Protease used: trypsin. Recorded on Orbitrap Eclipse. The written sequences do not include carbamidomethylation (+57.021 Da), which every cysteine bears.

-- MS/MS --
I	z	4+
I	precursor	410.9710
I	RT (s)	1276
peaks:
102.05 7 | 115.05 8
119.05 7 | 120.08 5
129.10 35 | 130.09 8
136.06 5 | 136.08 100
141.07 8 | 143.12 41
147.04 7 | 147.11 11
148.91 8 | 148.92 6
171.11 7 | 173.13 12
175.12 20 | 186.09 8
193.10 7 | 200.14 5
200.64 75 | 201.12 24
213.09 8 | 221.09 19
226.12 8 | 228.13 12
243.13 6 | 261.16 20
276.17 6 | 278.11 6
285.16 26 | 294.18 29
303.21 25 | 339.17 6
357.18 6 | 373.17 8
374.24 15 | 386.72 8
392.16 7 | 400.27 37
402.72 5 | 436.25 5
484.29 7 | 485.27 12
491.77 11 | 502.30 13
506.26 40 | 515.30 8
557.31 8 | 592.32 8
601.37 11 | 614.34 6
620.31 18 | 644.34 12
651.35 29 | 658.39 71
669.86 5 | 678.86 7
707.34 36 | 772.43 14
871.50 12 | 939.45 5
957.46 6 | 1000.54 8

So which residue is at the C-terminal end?
Residue: arginine (R).

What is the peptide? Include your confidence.
GGAVENLEVKEDPKR - near certain, 99%

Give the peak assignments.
{"y1": 175.12, "y2": 303.21, "y3": 400.27, "y3++": 200.64, "y4": 515.30, "y5": 644.34, "y6": 772.43, "y6++": 386.72, "y7": 871.50, "y7++": 436.25, "y8": 1000.54, "y9++": 557.31, "y10++": 614.34, "y11++": 678.86, "b2": 115.05, "b3": 186.09, "b4": 285.16, "y8-H2O++": 491.77, "y11-H2O++": 669.86, "GAV internal": 228.13, "ENL-H2O internal": 339.17, "ENL internal": 357.18, "KED internal": 373.17, "immonium E": 102.05}

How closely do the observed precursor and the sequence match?
The theoretical m/z is 410.9705, which gives an error of +1.2 ppm.

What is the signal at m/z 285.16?
The identity of the m/z 285.16 peak is b4: the first 4 residues (GGAV), charge 1+.

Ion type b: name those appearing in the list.
b2, b3 and b4.